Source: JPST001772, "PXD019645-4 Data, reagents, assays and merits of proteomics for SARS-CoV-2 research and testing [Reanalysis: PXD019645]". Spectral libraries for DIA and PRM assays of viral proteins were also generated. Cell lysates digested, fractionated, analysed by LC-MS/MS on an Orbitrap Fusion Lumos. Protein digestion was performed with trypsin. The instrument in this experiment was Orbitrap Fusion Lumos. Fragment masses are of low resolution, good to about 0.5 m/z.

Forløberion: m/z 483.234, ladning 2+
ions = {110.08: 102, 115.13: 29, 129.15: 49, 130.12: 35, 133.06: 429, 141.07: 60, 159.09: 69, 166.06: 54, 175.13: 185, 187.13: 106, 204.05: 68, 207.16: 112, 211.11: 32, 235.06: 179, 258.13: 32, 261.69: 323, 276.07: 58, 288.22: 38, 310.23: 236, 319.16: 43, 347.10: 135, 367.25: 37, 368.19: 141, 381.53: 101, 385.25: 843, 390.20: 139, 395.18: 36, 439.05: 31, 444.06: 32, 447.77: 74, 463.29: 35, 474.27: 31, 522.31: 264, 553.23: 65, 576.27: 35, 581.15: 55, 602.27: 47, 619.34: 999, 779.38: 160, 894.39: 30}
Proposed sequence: ADC[Carbamidomethyl]PHPIR [confident]
Modifications: carbamidomethylation on C3; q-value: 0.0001; Residues the ladder does not order: none
Interpreted peaks:
immonium H: 110.08
a2: 159.09
y1: 175.13
b2: 187.13
y4(2+): 261.69
y2: 288.22
y5(2+): 310.23
a3: 319.16
b3: 347.10
y3-H2O: 367.25
y3-NH3: 368.19
y3: 385.25
y6(2+): 390.20
b4: 444.06
y7(2+): 447.77
precursor-H2O(2+): 474.27
y4: 522.31
a5: 553.23
b5: 581.15
y5-NH3: 602.27
y5: 619.34
y6: 779.38
y7: 894.39